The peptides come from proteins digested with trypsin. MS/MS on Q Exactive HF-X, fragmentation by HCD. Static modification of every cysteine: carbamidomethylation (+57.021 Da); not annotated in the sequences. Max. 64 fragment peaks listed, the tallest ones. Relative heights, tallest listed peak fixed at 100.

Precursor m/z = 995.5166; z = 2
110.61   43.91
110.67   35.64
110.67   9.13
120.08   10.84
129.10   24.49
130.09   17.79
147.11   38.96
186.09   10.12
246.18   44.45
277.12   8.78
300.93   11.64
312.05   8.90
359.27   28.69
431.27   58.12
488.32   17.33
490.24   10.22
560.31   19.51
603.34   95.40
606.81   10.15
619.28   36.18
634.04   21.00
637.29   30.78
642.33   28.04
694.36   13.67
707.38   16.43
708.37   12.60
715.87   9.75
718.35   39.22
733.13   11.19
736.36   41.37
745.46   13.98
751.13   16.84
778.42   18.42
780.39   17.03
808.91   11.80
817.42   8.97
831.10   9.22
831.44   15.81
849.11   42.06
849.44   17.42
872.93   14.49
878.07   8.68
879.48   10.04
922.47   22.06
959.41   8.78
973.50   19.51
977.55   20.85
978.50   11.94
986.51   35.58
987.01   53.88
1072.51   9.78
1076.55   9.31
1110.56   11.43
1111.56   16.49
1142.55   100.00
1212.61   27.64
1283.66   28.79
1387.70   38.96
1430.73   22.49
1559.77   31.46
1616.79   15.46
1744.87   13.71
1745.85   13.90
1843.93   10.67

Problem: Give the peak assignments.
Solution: 120.08 [Imm-F], 129.10 [y(1)-H2O], 130.09 [y(1)-NH3], 147.11 [y(1)], 186.09 [internal NA], 246.18 [y(2)], 277.12 [internal FE], 431.27 [y(4)], 560.31 [y(5)], 603.34 [b(5)], 606.81 [b(11)^2], 642.33 [b(12)^2], 694.36 [y(13)^2], 707.38 [y(6)], 715.87 [b(13)^2], 778.42 [y(7)], 780.39 [b(14)^2], 808.91 [b(15)^2], 872.93 [b(16)^2], 879.48 [y(16)^2], 922.47 [b(17)^2], 978.50 [y(9)], 986.51 [prec-H2O^2], 987.01 [prec-NH3^2], 1212.61 [b(11)], 1283.66 [b(12)], 1387.70 [y(13)], 1430.73 [b(13)], 1559.77 [b(14)], 1616.79 [b(15)], 1843.93 [b(17)]

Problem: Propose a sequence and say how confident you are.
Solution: MTTLRPPTNAEAFEGQVK (99%)

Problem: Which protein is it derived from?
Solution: DEAD-box ATP-dependent RNA helicase CshA (cshA, A0AAW9JPV5, Carnobacterium maltaromaticum), residues 362 to 379.

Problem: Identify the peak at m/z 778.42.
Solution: That's y(7) at m/z 778.42, in other words the last 7 residues (AFEGQVK), charge 1+.

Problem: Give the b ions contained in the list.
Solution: b5, b11, b12, b13, b14, b15, b16 and b17.